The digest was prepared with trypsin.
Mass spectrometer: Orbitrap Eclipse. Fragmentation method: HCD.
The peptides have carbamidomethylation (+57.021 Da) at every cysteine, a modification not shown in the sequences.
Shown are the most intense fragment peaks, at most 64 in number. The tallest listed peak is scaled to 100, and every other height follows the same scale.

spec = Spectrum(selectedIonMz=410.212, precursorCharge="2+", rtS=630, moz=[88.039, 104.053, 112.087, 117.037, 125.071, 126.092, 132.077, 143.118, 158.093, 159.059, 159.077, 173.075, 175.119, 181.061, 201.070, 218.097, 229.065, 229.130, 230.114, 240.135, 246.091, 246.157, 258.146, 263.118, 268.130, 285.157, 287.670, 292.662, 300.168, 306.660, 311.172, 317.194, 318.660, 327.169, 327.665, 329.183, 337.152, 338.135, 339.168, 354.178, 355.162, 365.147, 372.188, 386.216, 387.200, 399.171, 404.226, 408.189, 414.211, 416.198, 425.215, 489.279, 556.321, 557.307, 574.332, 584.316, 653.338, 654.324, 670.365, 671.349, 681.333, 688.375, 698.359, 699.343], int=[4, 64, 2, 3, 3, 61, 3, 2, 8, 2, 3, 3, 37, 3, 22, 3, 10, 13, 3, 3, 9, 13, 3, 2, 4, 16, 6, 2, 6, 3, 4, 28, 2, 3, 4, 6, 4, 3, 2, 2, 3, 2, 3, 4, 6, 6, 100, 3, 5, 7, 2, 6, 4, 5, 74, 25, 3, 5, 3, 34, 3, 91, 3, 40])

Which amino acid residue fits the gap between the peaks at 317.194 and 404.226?
The difference is 87.032, which corresponds to serine (S), residue mass 87.032.

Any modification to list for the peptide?
Yes, this peptide carries acetylation on K3.

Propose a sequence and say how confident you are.
MNK(ac)SAAR
Confidence: confident, 99%

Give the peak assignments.
y4 (404.23) | y6 (688.38) | y5 (574.33) | immonium M (104.05) | immonium K(ac)-NH3 (126.09) | y1 (175.12) | y6-NH3 (671.35) | y3 (317.19) | NK(ac) internal (285.16) | y2-NH3 (229.13) | y2 (246.16) | b2-NH3 (229.07) | b2 (246.09) | y1-NH3 (158.09) | b3 (416.20) | y3-NH3 (300.17) | y4-NH3 (387.20) | K(ac)SA internal (329.18) | b3-NH3 (399.17) | y5 2+ (287.67) | y5-NH3 (557.31) | y5-H2O (556.32) | y4-H2O (386.22) | K(ac)SA-H2O internal (311.17) | K(ac)S internal (258.15) | SA internal (159.08) | NK(ac)S internal (372.19) | a2 (218.10) | SAA internal (230.11) | y6-H2O (670.37) | K(ac)S-H2O internal (240.14) | immonium R-NH3 (112.09) | NK(ac)S-H2O internal (354.18) | immonium K(ac) (143.12)

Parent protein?
Branched-chain-amino-acid aminotransferase, mitochondrial (BAT1, P38891), residues 118 to 124.

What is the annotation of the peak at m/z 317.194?
That's y3 at m/z 317.194, in other words the last 3 residues (AAR), charge 1+.